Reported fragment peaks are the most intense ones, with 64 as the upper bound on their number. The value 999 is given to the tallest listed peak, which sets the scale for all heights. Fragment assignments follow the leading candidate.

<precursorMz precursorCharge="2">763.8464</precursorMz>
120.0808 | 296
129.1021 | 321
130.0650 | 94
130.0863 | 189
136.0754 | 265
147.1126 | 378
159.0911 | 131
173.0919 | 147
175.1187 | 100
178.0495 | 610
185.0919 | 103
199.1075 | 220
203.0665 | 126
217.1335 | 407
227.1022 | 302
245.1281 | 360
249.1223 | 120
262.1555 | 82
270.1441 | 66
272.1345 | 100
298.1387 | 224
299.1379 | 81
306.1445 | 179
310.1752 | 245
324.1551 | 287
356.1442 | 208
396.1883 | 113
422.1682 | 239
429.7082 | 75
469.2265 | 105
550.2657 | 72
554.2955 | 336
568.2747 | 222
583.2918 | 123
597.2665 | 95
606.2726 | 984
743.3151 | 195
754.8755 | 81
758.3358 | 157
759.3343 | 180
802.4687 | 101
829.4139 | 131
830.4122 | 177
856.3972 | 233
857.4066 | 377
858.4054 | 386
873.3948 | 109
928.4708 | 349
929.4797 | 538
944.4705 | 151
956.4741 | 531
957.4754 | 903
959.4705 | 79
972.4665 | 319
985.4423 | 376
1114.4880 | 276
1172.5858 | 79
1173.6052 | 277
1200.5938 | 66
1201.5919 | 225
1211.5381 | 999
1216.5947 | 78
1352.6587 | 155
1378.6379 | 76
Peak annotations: y1-H2O at 129.1021, y1-NH3 at 130.0863, imm. Y at 136.0754, y1 at 147.1126, imm. W at 159.0911, b2 at 203.0665, b3-H2O at 298.1387, y2 at 310.1752, int PEE at 356.1442, int IPEE at 469.2265, y4 at 583.2918, y9-H2O²⁺ at 597.2665, y9²⁺ at 606.2726, y5 at 743.3151, y6 at 856.3972, y7 at 985.4423, y8 at 1114.4880, y9 at 1211.5381
Call: DSIPEELC[Carbamidomethyl]SWYK, probability 99%
Modified residues: carbamidomethylation on C8 | Precursor error: +1.5 ppm | Explained intensity: 35% | Bond coverage: 9 of 11 | Observed mass: 1525.678 Da

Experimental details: The sample is from Nasonia vitripennis. Proteins were proteolysed with trypsin. Run on Q Exactive HF.